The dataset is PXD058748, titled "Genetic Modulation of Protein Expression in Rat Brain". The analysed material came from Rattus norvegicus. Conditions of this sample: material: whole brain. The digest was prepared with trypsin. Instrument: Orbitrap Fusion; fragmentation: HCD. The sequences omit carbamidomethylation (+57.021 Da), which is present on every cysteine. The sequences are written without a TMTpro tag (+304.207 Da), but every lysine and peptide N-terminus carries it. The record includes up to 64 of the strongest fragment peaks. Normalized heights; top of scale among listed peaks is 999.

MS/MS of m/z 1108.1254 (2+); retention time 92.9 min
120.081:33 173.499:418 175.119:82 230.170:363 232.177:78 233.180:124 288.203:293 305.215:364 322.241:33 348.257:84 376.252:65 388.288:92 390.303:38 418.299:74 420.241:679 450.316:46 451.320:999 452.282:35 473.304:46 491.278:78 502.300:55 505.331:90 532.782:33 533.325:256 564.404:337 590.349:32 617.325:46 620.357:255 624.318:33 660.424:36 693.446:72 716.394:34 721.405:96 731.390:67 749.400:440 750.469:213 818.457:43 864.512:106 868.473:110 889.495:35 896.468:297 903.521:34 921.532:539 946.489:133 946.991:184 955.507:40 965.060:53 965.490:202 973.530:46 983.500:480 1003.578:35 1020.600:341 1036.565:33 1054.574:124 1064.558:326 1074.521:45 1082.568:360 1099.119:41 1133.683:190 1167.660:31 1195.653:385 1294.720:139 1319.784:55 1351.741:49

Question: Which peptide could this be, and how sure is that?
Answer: DLSEFSVIVGNGEIK [99%]

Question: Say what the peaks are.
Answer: 451.320 is y1+; 420.241 is b1+; 921.532 is y6+; 983.500 is b6+; 749.400 is b4+; 1195.653 is b8+; 305.215 is whole tag; 1082.568 is b7+; 1020.600 is y7+; 564.404 is y2+; 1064.558 is b7-H2O+; 896.468 is b5+; 533.325 is b2+; 620.357 is b3+; 750.469 is y4+; 965.490 is b6-H2O+; 1133.683 is y8+; 1294.720 is b9+; 1054.574 is a7+; 868.473 is a5+; 864.512 is y5+; 721.405 is a4+; 505.331 is a2+; 693.446 is y3+; 731.390 is b4-H2O+; 1319.784 is y10+; 1351.741 is b10+; 1099.119 is prec-H2O++; 955.507 is a6+; 1003.578 is y7-NH3+; 903.521 is y6-H2O+; 120.081 is immonium F; 1167.660 is a8+

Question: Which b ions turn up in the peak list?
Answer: b1, b2, b3, b4, b5, b6, b7, b8, b9 and b10.